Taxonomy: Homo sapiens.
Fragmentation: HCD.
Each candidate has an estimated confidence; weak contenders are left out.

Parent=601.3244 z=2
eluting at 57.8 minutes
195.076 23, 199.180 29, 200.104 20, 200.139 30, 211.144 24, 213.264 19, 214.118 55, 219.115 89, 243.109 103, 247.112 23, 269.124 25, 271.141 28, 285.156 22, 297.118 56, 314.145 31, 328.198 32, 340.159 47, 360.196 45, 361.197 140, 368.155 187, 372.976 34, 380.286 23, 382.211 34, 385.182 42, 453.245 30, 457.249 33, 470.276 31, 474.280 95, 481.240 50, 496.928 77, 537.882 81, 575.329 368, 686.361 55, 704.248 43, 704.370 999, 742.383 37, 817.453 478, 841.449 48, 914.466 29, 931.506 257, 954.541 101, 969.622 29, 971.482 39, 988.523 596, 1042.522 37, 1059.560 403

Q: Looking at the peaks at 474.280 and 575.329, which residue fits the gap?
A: The residue matching the gap of 101.049 is threonine (T), residue mass 101.048.

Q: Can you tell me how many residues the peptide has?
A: Residues: 11.

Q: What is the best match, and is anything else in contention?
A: AAAGNIETLWR - 99%

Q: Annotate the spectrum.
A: 200.10 is AAG internal; 214.12 is b3; 243.11 is AGN internal; 271.14 is b4; 285.16 is GNI internal; 314.15 is AAGN internal; 361.20 is y2; 368.16 is b5-NH3; 385.18 is b5; 457.25 is y3-NH3; 474.28 is y3; 481.24 is b6-NH3; 575.33 is y4; 686.36 is y5-H2O; 704.37 is y5; 817.45 is y6; 841.45 is b9; 914.47 is y7-NH3; 931.51 is y7; 971.48 is y8-NH3; 988.52 is y8; 1042.52 is y9-NH3; 1059.56 is y9

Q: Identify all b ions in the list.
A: b3, b4, b5 and b9.

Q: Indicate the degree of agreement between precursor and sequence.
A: Since the calculated m/z is 601.3198, the error works out to +7.6 ppm.

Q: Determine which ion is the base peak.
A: m/z 704.370: y5, the last 5 residues (ETLWR), charge 1+.